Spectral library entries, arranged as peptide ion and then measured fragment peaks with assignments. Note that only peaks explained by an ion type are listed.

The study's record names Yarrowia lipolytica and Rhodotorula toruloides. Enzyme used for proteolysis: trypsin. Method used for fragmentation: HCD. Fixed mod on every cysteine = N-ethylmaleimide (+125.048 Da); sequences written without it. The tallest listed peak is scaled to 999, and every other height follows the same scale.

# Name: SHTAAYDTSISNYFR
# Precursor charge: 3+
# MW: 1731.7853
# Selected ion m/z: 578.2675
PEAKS
110.070 <28> (imm H) / 120.080 <26> (imm F) / 136.075 <116> (imm Y) / 173.127 <74> (internal SI-28)
175.118 <71> (y1) / 201.122 <43> (internal SI) / 225.097 <85> (b2) / 279.096 <61> (internal YD)
322.186 <52> (y2) / 326.145 <36> (b3) / 373.659 <32> (b7(2+)) / 379.170 <23> (b4-18)
397.182 <34> (b4) / 400.207 <20> (y6(2+)) / 415.177 <63> (b8-18(2+)) / 424.183 <34> (b8(2+))
458.692 <94> (b9-18(2+)) / 468.219 <171> (b5) / 485.249 <88> (y3) / 582.263 <22> (y4-17)
599.292 <178> (y4) / 613.274 <24> (b6-18) / 631.282 <96> (b6) / 669.299 <39> (y5-17)
686.324 <999> (y5) / 728.301 <26> (b7-18) / 746.311 <155> (b7) / 782.381 <24> (y6-17)
799.407 <225> (y6) / 829.343 <86> (b8-18) / 847.358 <60> (b8) / 868.423 <23> (y7-18)
886.439 <183> (y7) / 916.377 <256> (b9-18) / 934.388 <133> (b9) / 987.486 <37> (y8)
Probability correct: 0.99

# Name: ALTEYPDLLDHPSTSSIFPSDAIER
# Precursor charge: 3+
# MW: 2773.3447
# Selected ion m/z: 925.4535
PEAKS
136.075 <32> (imm Y) / 157.132 <101> (a2) / 175.118 <40> (y1) / 185.091 <13> (internal PS)
185.127 <67> (b2) / 203.101 <14> (internal TE-28) / 213.087 <21> (internal PD) / 231.096 <78> (internal TE)
268.164 <44> (b3-18) / 286.176 <44> (b3) / 397.208 <69> (b4-18) / 415.217 <40> (b4)
488.279 <54> (y4) / 550.282 <27> (a5) / 554.283 <26> (internal PDLLD) / 560.272 <60> (b5-18)
578.282 <26> (b5) / 691.341 <76> (internal PDLLDH) / 753.878 <23> (y14(2+)) / 787.391 <237> (y7)
813.393 <30> (y15-18(2+)) / 822.401 <69> (y15(2+)) / 879.923 <19> (y16(2+)) / 919.453 <38> (parent-18(3+))
934.459 <118> (y8) / 936.455 <28> (y17(2+)) / 993.001 <86> (y18(2+)) / 1050.507 <34> (y19(2+))
1090.037 <48> (y20-18(2+)) / 1099.039 <999> (y20(2+)) / 1134.575 <24> (y10) / 1171.560 <39> (y21-18(2+))
1180.570 <335> (y21(2+)) / 1221.607 <37> (y11) / 1236.089 <27> (b23(2+)) / 1245.086 <109> (y22(2+))
1268.633 <19> (b11) / 1286.612 <23> (y23-18(2+)) / 1295.617 <226> (y23(2+)) / 1409.687 <24> (y13)
1506.742 <206> (y14) / 1643.783 <37> (y15)
Probability correct: 0.99

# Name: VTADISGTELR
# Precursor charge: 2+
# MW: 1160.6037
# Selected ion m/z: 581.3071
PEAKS
145.097 <56> (internal TA-28) / 173.092 <56> (internal TA) / 173.128 <345> (a2) / 175.119 <73> (y1)
183.113 <206> (b2-18) / 201.123 <364> (b2) / 229.118 <28> (internal DI) / 254.150 <125> (b3-18)
288.119 <202> (internal TAD) / 288.203 <113> (y2) / 300.155 <25> (internal ADI) / 369.177 <32> (b4-18)
387.188 <244> (b4) / 401.203 <67> (internal TADI) / 472.274 <50> (a5) / 482.263 <24> (b5-18)
500.273 <42> (b5) / 518.292 <41> (y4) / 531.775 <23> (y10(2+)) / 572.306 <52> (parent-18(2+))
575.315 <333> (y5) / 662.347 <996> (y6) / 775.431 <439> (y7) / 890.457 <480> (y8)
943.484 <27> (y9-18) / 961.494 <999> (y9) / 1044.534 <23> (y10-18) / 1062.541 <257> (y10)
Probability correct: 0.99

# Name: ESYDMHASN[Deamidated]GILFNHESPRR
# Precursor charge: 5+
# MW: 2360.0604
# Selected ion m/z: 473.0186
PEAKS
110.070 <92> (imm H) / 120.080 <112> (imm F) / 136.075 <611> (imm Y) / 175.118 <100> (y1)
199.071 <65> (b2-18) / 209.102 <28> (internal HA) / 258.154 <33> (y4(2+)) / 269.105 <52> (internal MH)
279.097 <37> (internal YD) / 348.177 <64> (y8(3+)) / 366.126 <27> (internal SYD) / 384.132 <70> (internal DMH)
385.871 <221> (y9(3+)) / 391.206 <114> (y6(2+)) / 439.715 <64> (y7-17(2+)) / 448.227 <323> (y7(2+))
455.169 <39> (internal DMHA) / 468.183 <29> (internal NHES) / 513.249 <115> (y8-17(2+)) / 515.304 <52> (y4)
521.762 <959> (y8(2+)) / 569.790 <118> (y9-17(2+)) / 578.304 <999> (y9(2+)) / 579.292 <116> (y15(3+))
627.319 <28> (y5-17) / 634.849 <50> (y10(2+)) / 661.315 <108> (y17(3+)) / 663.356 <115> (y11(2+))
720.871 <72> (y12(2+)) / 764.386 <84> (y13(2+)) / 799.903 <84> (y14(2+)) / 1075.375 <27> (b10-18)
Probability correct: 0.99

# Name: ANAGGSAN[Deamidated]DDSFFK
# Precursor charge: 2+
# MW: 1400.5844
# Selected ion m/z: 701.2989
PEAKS
120.080 <111> (imm F) / 129.101 <154> (y1-18) / 130.085 <142> (y1-17) / 147.112 <137> (y1)
158.092 <166> (a2) / 169.059 <273> (b2-17) / 186.085 <899> (b2) / 257.122 <237> (b3)
294.180 <180> (y2) / 528.280 <131> (y4) / 535.726 <108> (y10-18(2+)) / 608.749 <118> (y12(2+))
643.304 <149> (y5) / 758.329 <138> (y6) / 873.355 <999> (y7) / 944.391 <669> (y8)
1031.424 <324> (y9) / 1088.445 <605> (y10) / 1145.465 <968> (y11) / 1216.503 <536> (y12)
Probability correct: 0.99